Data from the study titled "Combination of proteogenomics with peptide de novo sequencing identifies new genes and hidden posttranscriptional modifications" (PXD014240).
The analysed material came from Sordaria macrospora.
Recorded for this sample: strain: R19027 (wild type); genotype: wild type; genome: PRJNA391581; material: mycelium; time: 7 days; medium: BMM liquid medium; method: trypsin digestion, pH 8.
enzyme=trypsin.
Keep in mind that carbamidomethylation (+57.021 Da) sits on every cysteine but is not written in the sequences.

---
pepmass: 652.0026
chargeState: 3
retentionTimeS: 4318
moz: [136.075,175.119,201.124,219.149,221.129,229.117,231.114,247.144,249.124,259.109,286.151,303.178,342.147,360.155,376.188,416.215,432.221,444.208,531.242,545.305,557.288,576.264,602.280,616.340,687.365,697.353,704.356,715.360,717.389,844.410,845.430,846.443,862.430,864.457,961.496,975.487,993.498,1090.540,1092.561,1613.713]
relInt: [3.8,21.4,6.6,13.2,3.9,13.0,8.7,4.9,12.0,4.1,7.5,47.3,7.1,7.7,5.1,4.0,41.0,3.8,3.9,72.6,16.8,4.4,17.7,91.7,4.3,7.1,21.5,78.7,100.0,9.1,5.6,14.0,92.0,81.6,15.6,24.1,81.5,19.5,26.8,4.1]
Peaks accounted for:
m/z 175.119: y(1) +R
m/z 303.178: y(2) +Q
m/z 432.221: y(3) +E
m/z 545.305: y(4) +L
m/z 616.340: y(5) +A
m/z 717.389: y(6) +T
m/z 864.457: y(7) +F
m/z 993.498: y(8) +E
m/z 1092.561: y(9) +V
m/z 416.215: b(4)
m/z 531.242: b(5) +D
m/z 602.280: b(6) +A
m/z 715.360: b(7) +L
m/z 862.430: b(8) +F
m/z 961.496: b(9) +V
m/z 1090.540: b(10) +E
m/z 286.151: y(2)-NH3
m/z 846.443: y(7)-H2O
m/z 975.487: y(8)-H2O
m/z 697.353: b(7)-H2O
m/z 687.365: a(7)
m/z 201.124: internal VE-CO
m/z 219.149: internal FV-CO
m/z 221.129: internal FT-CO
m/z 229.117: internal VE
m/z 231.114: internal FT-H2O
m/z 247.144: internal FV
m/z 249.124: internal FT
m/z 376.188: internal FVE
m/z 444.208: internal AKED
Match: SAKEDALFVEFTALEQR
Conf.: 0.99
Mods: none
Theoretical neutral mass: 1952.9844 Da
Matched intensity: 92%
Backbone bonds with an ion: 13 of 16
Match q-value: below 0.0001
Protein: Structural maintenance of chromosomes protein (SMACR_04013, A0A8S8ZMK8)
Residues: 728-744
Species: Sordaria macrospora
Measured neutral mass: 1952.986 Da
Stretches of unproven order: S1-E4